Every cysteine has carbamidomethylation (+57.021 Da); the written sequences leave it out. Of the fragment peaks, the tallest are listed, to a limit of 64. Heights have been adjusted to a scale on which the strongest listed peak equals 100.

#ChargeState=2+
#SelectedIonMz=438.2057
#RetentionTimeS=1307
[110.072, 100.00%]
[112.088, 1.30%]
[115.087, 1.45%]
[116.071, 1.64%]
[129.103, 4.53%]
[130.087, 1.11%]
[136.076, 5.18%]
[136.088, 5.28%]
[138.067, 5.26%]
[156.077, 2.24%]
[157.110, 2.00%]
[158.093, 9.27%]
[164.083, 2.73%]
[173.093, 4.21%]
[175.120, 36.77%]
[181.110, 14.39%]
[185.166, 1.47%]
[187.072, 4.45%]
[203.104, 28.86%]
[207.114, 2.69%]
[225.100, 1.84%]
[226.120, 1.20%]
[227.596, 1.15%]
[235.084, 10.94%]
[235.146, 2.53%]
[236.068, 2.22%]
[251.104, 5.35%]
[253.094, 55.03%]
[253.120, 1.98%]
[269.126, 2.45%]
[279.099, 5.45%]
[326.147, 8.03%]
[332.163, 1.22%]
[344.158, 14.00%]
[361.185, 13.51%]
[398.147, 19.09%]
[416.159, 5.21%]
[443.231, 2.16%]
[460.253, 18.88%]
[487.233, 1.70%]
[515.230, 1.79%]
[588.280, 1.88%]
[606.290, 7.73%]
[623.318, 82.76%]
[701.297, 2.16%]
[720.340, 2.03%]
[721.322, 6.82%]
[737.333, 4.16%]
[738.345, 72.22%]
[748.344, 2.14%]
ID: HDYVGER (99%)
Formula: C37H54N12O13
Monoisotopic mass: 874.3933 Da
Bond coverage: 5 of 6
Protein match: Zinc finger imprinted 2 (ZIM2, Q9NZV7)
Protein positions: 458-464
Assignments: 175.12 -> y1 +R, 361.19 -> y3 +GE, 460.25 -> y4 +V, 623.32 -> y5 +Y, 738.35 -> y6 +D, 253.09 -> b2 +HD, 416.16 -> b3 +Y, 515.23 -> b4 +V, 701.30 -> b6 +GE, 157.11 -> y1-H2O, 158.09 -> y1-NH3, 344.16 -> y3-NH3, 443.23 -> y4-NH3, 606.29 -> y5-NH3, 720.34 -> y6-H2O, 721.32 -> y6-NH3, 235.08 -> b2-H2O, 398.15 -> b3-H2O, 225.10 -> a2, 487.23 -> a4, 187.07 -> GE internal, 251.10 -> DY-CO internal, 279.10 -> DY internal, 110.07 -> imm. H, 112.09 -> imm. R-NH3, 136.08 -> imm. Y

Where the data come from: Species sampled: Homo sapiens. Protein digestion was performed with trypsin. Fragmented using HCD.